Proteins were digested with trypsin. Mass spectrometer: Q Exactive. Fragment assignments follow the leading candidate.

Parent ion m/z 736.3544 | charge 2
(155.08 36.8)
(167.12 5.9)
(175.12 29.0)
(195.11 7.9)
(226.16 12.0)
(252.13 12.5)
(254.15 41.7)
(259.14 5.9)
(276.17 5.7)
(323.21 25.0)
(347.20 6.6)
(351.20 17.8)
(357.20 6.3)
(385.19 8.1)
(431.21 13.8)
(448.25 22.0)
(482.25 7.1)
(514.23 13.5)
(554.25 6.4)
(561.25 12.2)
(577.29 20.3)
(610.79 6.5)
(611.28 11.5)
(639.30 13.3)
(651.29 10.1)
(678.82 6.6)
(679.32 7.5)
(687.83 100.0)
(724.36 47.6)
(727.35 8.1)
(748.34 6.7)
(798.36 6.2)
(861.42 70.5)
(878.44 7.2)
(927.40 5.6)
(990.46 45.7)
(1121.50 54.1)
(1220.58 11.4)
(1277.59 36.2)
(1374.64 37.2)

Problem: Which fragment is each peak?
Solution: 175.12 y1 | 276.17 y2 | 347.20 y3 | 448.25 y4 | 577.29 y5 | 724.36 y6 | 861.42 y7 | 431.21 y7(2+) | 990.46 y8 | 1121.50 y9 | 561.25 y9(2+) | 1220.58 y10 | 610.79 y10(2+) | 1277.59 y11 | 639.30 y11(2+) | 1374.64 y12 | 687.83 y12(2+) | 195.11 b2 | 252.13 b3 | 351.20 b4 | 482.25 b5 | 611.28 b6 | 748.34 b7 | 259.14 y2-17 | 678.82 y12-18(2+) | 554.25 b10-18(2+) | 167.12 a2 | 323.21 a4 | 727.35 parent-18(2+) | 155.08 int(PG) | 254.15 int(PGV) | 385.19 int(PGVM) | 514.23 int(PGVME) | 651.29 int(PGVMEH) | 679.32 y12-18(2+) 13C

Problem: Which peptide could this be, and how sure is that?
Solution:
  PPGVMEHFETATR 0.99

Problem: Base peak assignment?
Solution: The ion y12(2+) accounts for m/z 687.83: the last 12 residues (PGVMEHFETATR), charge 2+.

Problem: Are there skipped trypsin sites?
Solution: None present.

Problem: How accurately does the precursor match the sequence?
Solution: Referenced to the computed m/z of 736.3536, the error is +1.2 ppm.